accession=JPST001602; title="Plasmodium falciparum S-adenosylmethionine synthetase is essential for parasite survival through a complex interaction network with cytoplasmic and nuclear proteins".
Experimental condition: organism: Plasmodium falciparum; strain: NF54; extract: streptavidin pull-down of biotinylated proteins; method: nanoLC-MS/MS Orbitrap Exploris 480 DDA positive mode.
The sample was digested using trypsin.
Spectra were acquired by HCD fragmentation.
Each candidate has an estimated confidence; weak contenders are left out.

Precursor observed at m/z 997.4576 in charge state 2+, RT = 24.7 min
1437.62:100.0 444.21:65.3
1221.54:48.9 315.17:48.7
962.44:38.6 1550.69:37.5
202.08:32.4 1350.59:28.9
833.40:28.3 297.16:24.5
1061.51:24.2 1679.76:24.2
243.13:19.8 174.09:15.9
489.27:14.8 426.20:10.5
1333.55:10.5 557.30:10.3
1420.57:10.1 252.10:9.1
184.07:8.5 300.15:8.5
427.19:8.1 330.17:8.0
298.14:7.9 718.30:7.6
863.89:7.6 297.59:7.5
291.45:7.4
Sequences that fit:
1) NSIEISEC[Carbamidomethyl]VESEQNEVK (confident)
PTMs: carbamidomethylation on C8 | Chemical formula: C80H132N22O35S | Backbone bonds with an ion: 10 of 16 | Order taken from the database: N1-S2, S11-Q13, N14-K17
Explained peaks: 174.09 is a(2), 184.07 is b(2)-H2O, 202.08 is b(2), 243.13 is int(IE), 297.16 is b(3)-H2O, 298.14 is b(3)-NH3, 315.17 is b(3), 330.17 is int(SIE), 426.20 is b(4)-H2O, 427.19 is b(4)-NH3, 444.21 is b(4), 489.27 is y(4), 557.30 is b(5), 833.40 is y(7), 962.44 is y(8), 1061.51 is y(9), 1221.54 is y(10), 1333.55 is y(11)-NH3, 1350.59 is y(11), 1420.57 is y(12)-NH3, 1437.62 is y(12), 1550.69 is y(13), 1679.76 is y(14)